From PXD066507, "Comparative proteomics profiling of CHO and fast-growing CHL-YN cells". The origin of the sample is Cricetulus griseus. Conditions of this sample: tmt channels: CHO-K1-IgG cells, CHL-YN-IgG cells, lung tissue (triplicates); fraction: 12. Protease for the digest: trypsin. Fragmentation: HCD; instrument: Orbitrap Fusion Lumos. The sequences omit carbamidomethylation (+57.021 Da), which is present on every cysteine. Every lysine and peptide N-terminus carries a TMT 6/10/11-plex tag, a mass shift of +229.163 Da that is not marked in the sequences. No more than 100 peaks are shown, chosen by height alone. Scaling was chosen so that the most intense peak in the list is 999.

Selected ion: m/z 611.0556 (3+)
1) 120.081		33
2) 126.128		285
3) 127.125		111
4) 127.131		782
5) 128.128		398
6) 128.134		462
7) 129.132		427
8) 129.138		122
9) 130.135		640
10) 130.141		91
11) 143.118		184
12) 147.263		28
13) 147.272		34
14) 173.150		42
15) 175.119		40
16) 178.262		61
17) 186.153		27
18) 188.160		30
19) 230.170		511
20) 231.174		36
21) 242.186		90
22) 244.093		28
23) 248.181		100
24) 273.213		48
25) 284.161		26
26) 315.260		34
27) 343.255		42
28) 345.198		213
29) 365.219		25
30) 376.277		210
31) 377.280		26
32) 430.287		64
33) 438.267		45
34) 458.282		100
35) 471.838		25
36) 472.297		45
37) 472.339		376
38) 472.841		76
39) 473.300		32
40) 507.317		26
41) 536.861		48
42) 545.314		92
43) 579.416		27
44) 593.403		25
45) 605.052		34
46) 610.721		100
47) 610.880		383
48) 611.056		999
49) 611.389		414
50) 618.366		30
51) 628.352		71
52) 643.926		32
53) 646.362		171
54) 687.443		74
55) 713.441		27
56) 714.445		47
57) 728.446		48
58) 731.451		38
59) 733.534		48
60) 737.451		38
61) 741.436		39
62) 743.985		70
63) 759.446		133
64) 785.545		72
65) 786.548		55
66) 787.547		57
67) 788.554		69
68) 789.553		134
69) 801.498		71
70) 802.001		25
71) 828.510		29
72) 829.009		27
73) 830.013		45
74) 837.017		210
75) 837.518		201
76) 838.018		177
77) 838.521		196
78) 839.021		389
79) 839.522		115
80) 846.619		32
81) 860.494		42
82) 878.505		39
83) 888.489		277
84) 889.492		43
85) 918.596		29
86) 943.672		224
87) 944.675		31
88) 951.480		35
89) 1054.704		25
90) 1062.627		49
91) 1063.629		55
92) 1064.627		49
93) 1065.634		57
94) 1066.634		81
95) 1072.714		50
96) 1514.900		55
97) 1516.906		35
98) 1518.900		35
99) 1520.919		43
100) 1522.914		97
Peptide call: DISTLEPLKK, 50% or DLSTIEPLKK, 50%
The sequence fits with Ile and with Leu.
Peak identities (first sequence): 376.28 = y1, 733.53 = y2, 846.62 = y3, 943.67 = y4, 472.34 = y4^2, 1072.71 = y5, 536.86 = y5^2, 593.40 = y6^2, 643.93 = y7^2, 687.44 = y8^2, 743.99 = y9^2, 345.20 = b1, 458.28 = b2, 545.31 = b3, 646.36 = b4, 759.45 = b5, 888.49 = b6, 728.45 = b9^2, 1054.70 = y5-18, 628.35 = b4-18, 741.44 = b5-18, 430.29 = a2, 618.37 = a4, 731.45 = a5, 860.49 = a6, 605.05 = precursor-18^3, 611.06 = precursor^3, 230.17 = intact tag, 126.13 = reporter, 127.13 = reporter, 127.13 = reporter, 128.13 = reporter, 128.13 = reporter, 129.13 = reporter, 129.14 = reporter, 130.14 = reporter, 130.14 = reporter, 231.17 = intact tag+i, 377.28 = y1+i, 472.84 = y4^2+i, 611.39 = precursor^3+i, 889.49 = b6+i, 944.68 = y4+i